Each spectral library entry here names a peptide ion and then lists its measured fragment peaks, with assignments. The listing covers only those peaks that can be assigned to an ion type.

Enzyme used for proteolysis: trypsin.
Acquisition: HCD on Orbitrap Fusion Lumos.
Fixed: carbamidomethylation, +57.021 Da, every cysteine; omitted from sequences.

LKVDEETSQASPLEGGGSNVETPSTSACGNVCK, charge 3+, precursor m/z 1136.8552
129.102   3 y1-18
242.186   3 b2
307.143   16 y2
406.210   5 y3
577.273   11 y5
590.758   11 y11^2
591.259   11 y11^2 iso1
641.281   12 y12^2
737.305   15 y6
808.342   14 y7
815.413   10 b7
895.373   15 y8
902.443   5 b8
996.420   10 y9
1030.501   10 b9
1083.447   5 y10
1101.539   25 b10
1111.000   17 y22^2
1170.566   10 b11-18
1180.507   100 y11
1188.571   37 b11
1281.555   39 y12
1392.588   5 y13-18
1410.593   28 y13
1527.743   11 b14
Confidence: 0.99

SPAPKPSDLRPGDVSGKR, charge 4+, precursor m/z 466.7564
141.102   7 internal PA-28
157.097   37 a2
169.097   8 internal PA
175.119   9 y1
185.091   26 b2
224.137   6 y4^2
226.155   41 internal PK
256.128   6 b3
273.671   41 y5^2
360.235   8 y3
362.211   59 y10^3
444.996   53 y17^4
445.248   79 y17^4 iso1
447.267   24 y4
461.916   24 y13^3
462.501   7 precursor-17^4
525.263   7 internal PKPSD
536.966   32 y15^3
542.815   27 y10^2
546.335   6 y5
560.645   27 y16^3
592.993   6 y17^3
643.843   9 y12^2
659.842   14 b13^2
692.369   100 y13^2
756.414   8 y14^2
780.389   20 b8
Confidence: 0.99